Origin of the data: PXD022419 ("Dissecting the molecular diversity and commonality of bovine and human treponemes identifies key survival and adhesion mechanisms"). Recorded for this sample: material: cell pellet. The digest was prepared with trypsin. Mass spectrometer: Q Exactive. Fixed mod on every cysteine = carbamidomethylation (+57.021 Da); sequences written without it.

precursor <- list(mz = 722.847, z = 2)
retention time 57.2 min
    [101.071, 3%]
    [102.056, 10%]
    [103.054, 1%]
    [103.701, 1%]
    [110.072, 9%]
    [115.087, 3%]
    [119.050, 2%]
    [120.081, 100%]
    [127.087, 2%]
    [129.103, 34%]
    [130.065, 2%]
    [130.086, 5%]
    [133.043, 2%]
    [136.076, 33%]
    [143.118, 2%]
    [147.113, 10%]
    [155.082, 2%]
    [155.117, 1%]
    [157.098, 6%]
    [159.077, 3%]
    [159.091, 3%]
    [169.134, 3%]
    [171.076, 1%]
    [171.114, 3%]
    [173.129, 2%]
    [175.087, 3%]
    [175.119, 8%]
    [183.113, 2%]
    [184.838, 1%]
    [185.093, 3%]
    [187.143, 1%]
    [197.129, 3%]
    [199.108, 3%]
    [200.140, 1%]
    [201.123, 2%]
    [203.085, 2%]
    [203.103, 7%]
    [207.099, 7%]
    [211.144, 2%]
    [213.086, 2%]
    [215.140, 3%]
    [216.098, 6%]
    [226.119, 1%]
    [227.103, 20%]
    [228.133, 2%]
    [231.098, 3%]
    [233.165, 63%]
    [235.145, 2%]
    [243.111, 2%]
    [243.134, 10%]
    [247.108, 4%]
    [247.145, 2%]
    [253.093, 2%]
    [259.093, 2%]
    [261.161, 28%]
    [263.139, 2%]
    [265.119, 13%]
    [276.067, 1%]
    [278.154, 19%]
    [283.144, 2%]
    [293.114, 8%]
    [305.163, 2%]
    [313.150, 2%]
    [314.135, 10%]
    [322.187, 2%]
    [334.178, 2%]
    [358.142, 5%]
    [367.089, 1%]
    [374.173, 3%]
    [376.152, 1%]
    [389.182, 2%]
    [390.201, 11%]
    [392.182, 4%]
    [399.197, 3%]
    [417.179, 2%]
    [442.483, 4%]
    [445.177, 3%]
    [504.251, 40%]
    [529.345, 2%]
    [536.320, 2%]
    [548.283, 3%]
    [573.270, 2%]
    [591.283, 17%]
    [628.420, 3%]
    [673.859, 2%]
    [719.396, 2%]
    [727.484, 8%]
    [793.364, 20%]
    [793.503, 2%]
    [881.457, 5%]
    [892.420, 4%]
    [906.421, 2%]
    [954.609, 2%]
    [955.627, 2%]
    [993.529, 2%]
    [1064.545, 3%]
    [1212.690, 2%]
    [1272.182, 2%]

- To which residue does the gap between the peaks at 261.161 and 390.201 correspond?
  Gap 129.040: glutamate (E), residue mass 129.043.

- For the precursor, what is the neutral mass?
  1443.679 Da, calculated as (m/z − 1.00728) × 2.

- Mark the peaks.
  Imm-E: 102.056
Imm-F: 120.081
y1-H2O: 129.103
y1-NH3: 130.086
Imm-Y: 136.076
int(VA-CO): 143.118
y1: 147.113
int(SP-CO): 157.098
int(VA): 171.114
int(SP): 185.093
int(PE-CO): 199.108
int(AM): 203.085
int(LE-CO): 215.140
int(PE): 227.103
a2: 233.165
int(YV-CO): 235.145
int(LE): 243.134
b2: 261.161
int(YV): 263.139
int(EY-CO): 265.119
y2: 278.154
int(EY): 293.114
int(SPE): 314.135
int(YVA): 334.178
int(PEM): 358.142
int(EYV-H2O): 374.173
y3-H2O: 389.182
b3: 390.201
int(EYV): 392.182
int(MSPE): 445.177
y4: 504.251
y5-H2O: 573.270
y5: 591.283
y7: 793.364
y8: 892.420

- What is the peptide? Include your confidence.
  FLEYVAMSPEMK
How sure: near certain
Probably mixed in: TEEENLVVLQLR (2+), giving y1 175.119, b2 231.098, y4 529.345, y5 628.420, y6 727.484, y8 954.609